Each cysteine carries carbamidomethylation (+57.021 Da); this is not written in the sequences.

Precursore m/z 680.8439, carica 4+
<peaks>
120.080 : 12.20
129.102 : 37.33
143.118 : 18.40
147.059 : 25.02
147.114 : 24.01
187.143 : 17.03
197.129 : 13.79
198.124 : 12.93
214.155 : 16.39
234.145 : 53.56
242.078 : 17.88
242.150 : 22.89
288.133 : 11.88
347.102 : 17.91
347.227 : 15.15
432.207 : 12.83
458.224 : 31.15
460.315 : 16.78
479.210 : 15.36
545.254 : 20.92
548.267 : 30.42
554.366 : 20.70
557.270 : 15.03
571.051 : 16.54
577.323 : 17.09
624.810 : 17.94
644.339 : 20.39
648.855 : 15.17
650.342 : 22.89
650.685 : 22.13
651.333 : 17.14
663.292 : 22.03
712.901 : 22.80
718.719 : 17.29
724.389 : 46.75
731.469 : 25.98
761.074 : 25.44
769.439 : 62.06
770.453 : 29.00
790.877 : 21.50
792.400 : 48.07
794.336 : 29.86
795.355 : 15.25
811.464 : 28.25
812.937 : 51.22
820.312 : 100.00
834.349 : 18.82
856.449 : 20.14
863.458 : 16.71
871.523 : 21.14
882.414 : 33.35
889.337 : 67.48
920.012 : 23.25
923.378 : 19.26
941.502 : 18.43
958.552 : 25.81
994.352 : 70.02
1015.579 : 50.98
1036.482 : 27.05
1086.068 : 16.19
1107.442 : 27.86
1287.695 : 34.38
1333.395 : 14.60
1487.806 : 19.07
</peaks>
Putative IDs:
* KLNVVEQEKIDQLM(ox)IEMDGTENK [very likely]
Modifications: oxidation on M14
Chemical formula: C114H194N30O42S2
Theoretical neutral mass: 2719.3408 Da
Mass error: +2.1 ppm
Backbone bonds with an ion: 10 of 22
Order taken from the database: K1-V5, E6-Q7, E8-D11, M14-I15, G19-N22
What each peak is: b13(2+) (769.439), y1-18 (129.102), y15-17(2+) (882.414), y5 (548.267), y7 (794.336), b7 (811.464), y1 (147.114), b12(2+) (712.901), y6 (663.292), b5 (554.366), y8 (923.378), b11(2+) (648.855)

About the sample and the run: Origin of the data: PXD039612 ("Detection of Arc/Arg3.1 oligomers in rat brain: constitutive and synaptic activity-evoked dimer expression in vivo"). The specimen is from Rattus norvegicus. Enzymatic digestion was performed using trypsin. MS2 spectra: HCD, acquired on Orbitrap Exploris 480.